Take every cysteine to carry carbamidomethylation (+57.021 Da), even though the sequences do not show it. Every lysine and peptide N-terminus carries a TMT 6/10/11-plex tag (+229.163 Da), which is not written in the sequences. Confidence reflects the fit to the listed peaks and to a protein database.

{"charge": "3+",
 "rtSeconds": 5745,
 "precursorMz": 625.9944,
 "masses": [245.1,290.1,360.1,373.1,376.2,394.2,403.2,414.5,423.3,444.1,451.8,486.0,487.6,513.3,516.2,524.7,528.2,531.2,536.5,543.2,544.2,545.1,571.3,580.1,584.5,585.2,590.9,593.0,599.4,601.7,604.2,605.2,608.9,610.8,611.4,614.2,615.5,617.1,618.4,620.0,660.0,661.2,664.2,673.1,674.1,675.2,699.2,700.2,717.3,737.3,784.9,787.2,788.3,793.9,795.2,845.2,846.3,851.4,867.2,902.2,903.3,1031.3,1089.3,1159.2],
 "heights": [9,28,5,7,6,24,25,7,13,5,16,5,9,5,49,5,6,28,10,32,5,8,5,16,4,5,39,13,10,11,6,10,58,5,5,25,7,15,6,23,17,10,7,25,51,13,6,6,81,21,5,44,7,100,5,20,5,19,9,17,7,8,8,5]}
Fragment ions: 290.1 [y2], 403.2 [y3], 531.2 [y4], 660.0 [y5], 717.3 [y6], 845.2 [y7], 423.3 [y7 2+], 487.6 [y8 2+], 1089.3 [y9], 545.1 [y9 2+], 601.7 [y10 2+], 444.1 [b2], 543.2 [b3], 674.1 [b4], 787.2 [b5], 394.2 [b5 2+], 902.2 [b6], 451.8 [b6 2+], 1031.3 [b7], 516.2 [b7 2+], 580.1 [b8 2+], 608.9 [b9 2+], 673.1 [b10 2+], 737.3 [b11 2+], 793.9 [b12 2+], 851.4 [b13 2+], 699.2 [y6-H2O], 571.3 [b8-H2O 2+], 664.2 [b10-H2O 2+], 784.9 [b12-H2O 2+], 620.0 [prec-H2O 3+], 544.2 [b3 M+1], 675.2 [b4 M+1], 788.3 [b5 M+1], 846.3 [y7 M+1], 903.3 [b6 M+1]
Candidates:
1. TLVMLDEQGEQLDR, 0.99
Elemental formula: C76[13C]4H135N20[15N]O28S
Calculated mass: 1874.9611 Da
Intensity explained: 77%
Bond coverage: 12 of 13
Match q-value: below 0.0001
From protein: Isoform 2 of Synaptosomal-associated protein 25 (Snap25, P60879-2)
Protein positions: 46-59
Organism: Mus musculus
Observed mass: 1874.961 Da

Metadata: Organism of origin: Mus musculus. Protease for the digest: trypsin. The method of fragmentation was CID. Fragment masses are of low resolution, good to about 0.5 m/z.